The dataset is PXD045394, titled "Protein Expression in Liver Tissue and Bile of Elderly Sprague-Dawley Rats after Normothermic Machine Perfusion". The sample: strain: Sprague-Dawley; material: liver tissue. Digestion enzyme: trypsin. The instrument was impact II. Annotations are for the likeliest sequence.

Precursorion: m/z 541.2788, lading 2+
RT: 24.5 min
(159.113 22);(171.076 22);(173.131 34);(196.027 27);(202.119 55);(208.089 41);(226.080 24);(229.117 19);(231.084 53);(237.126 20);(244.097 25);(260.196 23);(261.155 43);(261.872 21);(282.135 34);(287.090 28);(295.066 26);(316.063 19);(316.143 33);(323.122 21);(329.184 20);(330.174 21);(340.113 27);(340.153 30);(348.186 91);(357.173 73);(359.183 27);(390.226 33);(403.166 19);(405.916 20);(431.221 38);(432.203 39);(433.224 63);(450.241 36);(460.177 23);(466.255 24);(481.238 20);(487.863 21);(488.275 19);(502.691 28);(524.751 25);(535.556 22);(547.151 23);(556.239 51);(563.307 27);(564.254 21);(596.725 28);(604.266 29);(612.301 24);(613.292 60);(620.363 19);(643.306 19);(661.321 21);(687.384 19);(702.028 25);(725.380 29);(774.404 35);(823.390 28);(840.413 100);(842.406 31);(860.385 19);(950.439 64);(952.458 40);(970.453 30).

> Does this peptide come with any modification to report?
Negative.

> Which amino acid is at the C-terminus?
Lysine, K.

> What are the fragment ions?
261.155: y2, 329.184: a3, 330.174: y3-H2O, 340.153: b3-NH3, 348.186: y3, 357.173: b3, 431.221: y4-H2O, 432.203: y4-NH3, 612.301: y5, 725.380: y6, 823.390: y7-NH3, 840.413: y7, 950.439: y8-H2O

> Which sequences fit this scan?
LQDIYTSNK 0.98

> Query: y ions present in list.
y2, y3, y5, y6 and y7.